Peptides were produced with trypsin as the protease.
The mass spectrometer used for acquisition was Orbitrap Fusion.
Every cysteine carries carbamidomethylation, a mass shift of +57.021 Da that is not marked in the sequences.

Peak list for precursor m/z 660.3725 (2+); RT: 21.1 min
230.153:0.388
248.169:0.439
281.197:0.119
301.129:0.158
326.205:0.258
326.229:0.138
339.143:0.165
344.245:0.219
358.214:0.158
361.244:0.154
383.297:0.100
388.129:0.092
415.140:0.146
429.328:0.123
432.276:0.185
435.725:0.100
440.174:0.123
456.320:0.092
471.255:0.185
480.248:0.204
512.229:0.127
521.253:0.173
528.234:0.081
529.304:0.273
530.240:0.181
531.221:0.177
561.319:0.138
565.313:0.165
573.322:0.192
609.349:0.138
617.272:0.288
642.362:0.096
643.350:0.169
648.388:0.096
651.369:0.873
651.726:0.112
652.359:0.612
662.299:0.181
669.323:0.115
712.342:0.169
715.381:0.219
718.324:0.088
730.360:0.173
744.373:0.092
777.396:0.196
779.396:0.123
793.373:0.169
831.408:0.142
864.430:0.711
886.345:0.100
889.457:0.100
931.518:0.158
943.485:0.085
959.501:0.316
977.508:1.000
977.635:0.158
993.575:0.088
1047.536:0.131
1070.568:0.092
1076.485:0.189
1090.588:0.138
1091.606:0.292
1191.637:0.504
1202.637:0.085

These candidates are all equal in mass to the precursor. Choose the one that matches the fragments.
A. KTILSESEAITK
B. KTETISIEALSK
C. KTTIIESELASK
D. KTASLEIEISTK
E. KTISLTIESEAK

A, namely KTILSESEAITK. Matched b and y ions: 12 for A, 4 for B, 3 for C, 3 for D and 5 for E.

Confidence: 99%
Fragment ions: [(230.153, "b2"), (326.205, "b3-17"), (361.244, "y3"), (432.276, "y4"), (435.725, "b8-18(2+)"), (456.320, "b4"), (471.255, "b9-18(2+)"), (480.248, "b9(2+)"), (561.319, "y5"), (651.369, "precursor-18(2+)"), (777.396, "y7"), (864.430, "y8"), (959.501, "b9"), (977.508, "y9"), (1090.588, "y10"), (1191.637, "y11")]